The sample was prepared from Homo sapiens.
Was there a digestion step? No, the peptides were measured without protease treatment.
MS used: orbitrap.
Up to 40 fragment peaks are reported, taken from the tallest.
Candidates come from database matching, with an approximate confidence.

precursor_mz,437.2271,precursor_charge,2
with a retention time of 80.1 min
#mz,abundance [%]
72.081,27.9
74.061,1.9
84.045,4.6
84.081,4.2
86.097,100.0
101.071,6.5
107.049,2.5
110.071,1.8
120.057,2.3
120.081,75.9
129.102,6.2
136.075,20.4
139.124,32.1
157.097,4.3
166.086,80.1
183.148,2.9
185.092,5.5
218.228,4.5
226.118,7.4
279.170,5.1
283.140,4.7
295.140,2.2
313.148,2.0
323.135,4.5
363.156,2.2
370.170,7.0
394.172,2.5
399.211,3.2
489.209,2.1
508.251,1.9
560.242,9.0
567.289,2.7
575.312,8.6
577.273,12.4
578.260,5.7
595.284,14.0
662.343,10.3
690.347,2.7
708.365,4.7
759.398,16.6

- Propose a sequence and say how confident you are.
  SPQGPGALF - almost certain

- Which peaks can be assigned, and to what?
  - 86.10: imm L/I
- 166.09: y1
- 120.08: imm F
- 595.28: b7
- 577.27: b7-H2O
- 226.12: internal PQ
- 370.17: b4
- 101.07: imm Q
- 578.26: b7-NH3
- 185.09: b2
- 279.17: y2
- 708.37: b8
- 283.14: internal PQG
- 84.05: imm Q-NH3
- 157.10: a2
- 567.29: a7
- 295.14: b3-H2O
- 313.15: b3
- 508.25: internal PQGPGA

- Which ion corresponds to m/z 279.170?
  m/z 279.170, ion y2, the last 2 residues (LF), charge 1+.